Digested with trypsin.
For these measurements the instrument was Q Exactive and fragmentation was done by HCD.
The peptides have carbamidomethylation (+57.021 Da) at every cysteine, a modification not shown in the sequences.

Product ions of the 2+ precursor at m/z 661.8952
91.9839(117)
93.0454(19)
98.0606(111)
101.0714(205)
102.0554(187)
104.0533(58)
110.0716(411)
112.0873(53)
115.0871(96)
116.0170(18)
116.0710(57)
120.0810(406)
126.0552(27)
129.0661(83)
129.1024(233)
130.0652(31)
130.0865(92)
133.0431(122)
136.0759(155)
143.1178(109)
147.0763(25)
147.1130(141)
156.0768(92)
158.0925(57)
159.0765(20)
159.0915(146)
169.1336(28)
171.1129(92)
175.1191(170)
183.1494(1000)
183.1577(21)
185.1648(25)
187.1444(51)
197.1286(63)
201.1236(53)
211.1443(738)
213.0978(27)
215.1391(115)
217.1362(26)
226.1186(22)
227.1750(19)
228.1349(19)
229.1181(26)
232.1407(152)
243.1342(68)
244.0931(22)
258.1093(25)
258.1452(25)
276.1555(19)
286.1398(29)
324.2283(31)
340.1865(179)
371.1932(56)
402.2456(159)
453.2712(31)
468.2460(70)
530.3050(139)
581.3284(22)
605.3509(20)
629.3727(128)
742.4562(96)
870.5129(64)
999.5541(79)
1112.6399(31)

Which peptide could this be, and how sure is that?
LPLEQLVQGLGR (confidence 99%)

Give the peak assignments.
- 101.07: imm Q
- 102.06: imm E
- 112.09: imm R-NH3
- 143.12: int GL-CO
- 158.09: y1-NH3
- 171.11: int GL
- 175.12: y1
- 183.15: a2
- 211.14: b2
- 215.14: int LE-CO
- 228.13: int VQ
- 232.14: y2
- 243.13: int LE
- 258.11: int EQ
- 324.23: b3
- 340.19: int PLE
- 371.19: int LEQ
- 402.25: y4
- 453.27: b4
- 468.25: int PLEQ
- 530.31: y5
- 581.33: b5
- 605.35: y11++
- 629.37: y6
- 742.46: y7
- 870.51: y8
- 999.55: y9
- 1112.64: y10

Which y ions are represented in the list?
y1, y2, y4, y5, y6, y7, y8, y9, y10 and y11.

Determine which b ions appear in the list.
b2, b3, b4 and b5.